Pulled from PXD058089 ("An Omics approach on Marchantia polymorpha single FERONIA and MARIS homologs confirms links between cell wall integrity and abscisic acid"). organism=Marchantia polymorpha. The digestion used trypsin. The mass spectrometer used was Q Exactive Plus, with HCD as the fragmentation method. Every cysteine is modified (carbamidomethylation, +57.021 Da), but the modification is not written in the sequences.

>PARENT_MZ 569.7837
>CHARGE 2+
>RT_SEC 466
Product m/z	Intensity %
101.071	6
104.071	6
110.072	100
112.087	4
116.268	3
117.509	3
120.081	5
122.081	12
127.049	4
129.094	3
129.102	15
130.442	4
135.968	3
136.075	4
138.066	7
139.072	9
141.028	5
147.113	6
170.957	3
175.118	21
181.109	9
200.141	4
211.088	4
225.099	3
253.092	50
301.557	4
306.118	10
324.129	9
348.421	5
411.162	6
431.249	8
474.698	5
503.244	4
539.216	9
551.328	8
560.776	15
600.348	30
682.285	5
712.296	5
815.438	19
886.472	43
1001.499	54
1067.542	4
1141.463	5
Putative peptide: HDASQPQTVR
ID confidence: confident
PTMs: none; Theoretical neutral mass: 1137.5527 Da; Bonds covered: 6 of 9; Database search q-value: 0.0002; Species: Marchantia polymorpha; Measured neutral mass: 1137.553 Da; Residues whose order the peaks leave open: P6-V9
Peak labels:
| m/z | ion |
|---|---|
| 110.072 | imm. H |
| 1001.499 | y9+ |
| 253.092 | b2+ |
| 886.472 | y8+ |
| 600.348 | y5+ |
| 175.118 | y1+ |
| 815.438 | y7+ |
| 560.776 | precursor-H2O++ |
| 306.118 | b3-H2O+ |
| 324.129 | b3+ |
| 539.216 | b5+ |
| 101.071 | imm. Q |
| 411.162 | b4+ |
| 112.087 | imm. R-NH3 |
| 225.099 | a2+ |